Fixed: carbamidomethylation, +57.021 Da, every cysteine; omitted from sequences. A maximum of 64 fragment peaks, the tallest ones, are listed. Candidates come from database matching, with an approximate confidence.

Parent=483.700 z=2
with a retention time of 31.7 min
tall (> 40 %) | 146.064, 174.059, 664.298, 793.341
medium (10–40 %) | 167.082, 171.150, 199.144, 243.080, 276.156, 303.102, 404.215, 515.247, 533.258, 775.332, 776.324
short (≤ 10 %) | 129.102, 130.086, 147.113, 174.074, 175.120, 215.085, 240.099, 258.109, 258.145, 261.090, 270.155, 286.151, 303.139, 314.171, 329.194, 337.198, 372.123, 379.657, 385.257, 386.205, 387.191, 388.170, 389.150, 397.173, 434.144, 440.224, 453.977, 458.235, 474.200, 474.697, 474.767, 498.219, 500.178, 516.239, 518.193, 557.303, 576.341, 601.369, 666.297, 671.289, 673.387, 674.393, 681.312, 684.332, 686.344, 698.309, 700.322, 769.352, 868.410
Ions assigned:
147.113 → y1 +K
276.156 → y2 +E
404.215 → y3 +Q
533.258 → y4 +E
664.298 → y5 +M
793.341 → y6 +E
397.173 → y6^2
174.059 → b1 +[Acetyl]-M
303.102 → b2 +E
434.144 → b3 +M
129.102 → y1-H2O
130.086 → y1-NH3
258.145 → y2-H2O
386.205 → y3-H2O
387.191 → y3-NH3
515.247 → y4-H2O
775.332 → y6-H2O
388.170 → y6-H2O^2
146.064 → a1
474.697 → p-H2O^2
240.099 → internal EQ-H2O
243.080 → internal EM-H2O
258.109 → internal EQ
261.090 → internal EM
389.150 → internal MEQ
518.193 → internal EMEQ
What it could be:
  [Acetyl]-MEMEQEK [confident, 99%]
Modifications: acetylation on the N-terminus | Molecular formula: C38H63N9O16S2 | Intensity explained: 72% | Protein: NAD kinase (NADK, O95544) | Order not fixed by the main ion series: none

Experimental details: The sample was taken from Homo sapiens. The peptides result from digestion with trypsin. The fragments were produced by HCD.